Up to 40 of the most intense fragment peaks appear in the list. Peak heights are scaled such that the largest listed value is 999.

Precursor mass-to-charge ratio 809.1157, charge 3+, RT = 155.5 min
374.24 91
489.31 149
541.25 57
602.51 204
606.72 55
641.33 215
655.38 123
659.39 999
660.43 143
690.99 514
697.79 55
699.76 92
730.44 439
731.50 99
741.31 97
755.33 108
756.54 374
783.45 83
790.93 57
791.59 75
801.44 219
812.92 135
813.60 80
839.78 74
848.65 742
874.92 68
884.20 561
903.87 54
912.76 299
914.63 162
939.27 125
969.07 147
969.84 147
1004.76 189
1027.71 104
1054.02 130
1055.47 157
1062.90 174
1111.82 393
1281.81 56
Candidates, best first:
1. SVDPAANPYLALSVLLAAGLD[Carbamidomethyl]GIK (confidence 30%)
2. SVDPAANPYLALSVLLAAGLDGIK[Carbamidomethyl] (confidence 5%)
3. another sequence or form (confidence 65%)
The doubt is over which residue is modified.
Fragment ions, assuming the first: y6 = 659.39, b17^2+ = 848.65, b18^2+ = 884.20, y7 = 730.44, b19^2+ = 912.76, y8 = 801.44, y6-H2O or b13-H2O^2+ = 641.33, y5 = 602.51, y21^2+ = 1062.90, y9 = 914.63, b21^2+ = 1055.47, y4 = 489.31, b20^2+ = 969.07, y6 isotope = 660.43, b16^2+ = 812.92, b7 = 655.38, y10 = 1027.71, y7 isotope = 731.50, y14^2+ or b14^2+ = 699.76, y8-H2O = 783.45, b17-H2O^2+ = 839.78, b18-H2O^2+ = 874.92, b6 = 541.25, b13-H2O = 1281.81

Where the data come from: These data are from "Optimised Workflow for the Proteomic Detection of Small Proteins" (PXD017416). The sample derives from Bacillus subtilis subsp. subtilis str. 168. Conditions of this sample: strain: 168 trp+; material: cells; extract: trypsin digest; method: LTQ Orbitrap Elite, CID. Proteins were subjected to digestion with trypsin. Precursor fragmentation: CID. Fragments were measured at unit resolution, so match them within 0.5 m/z.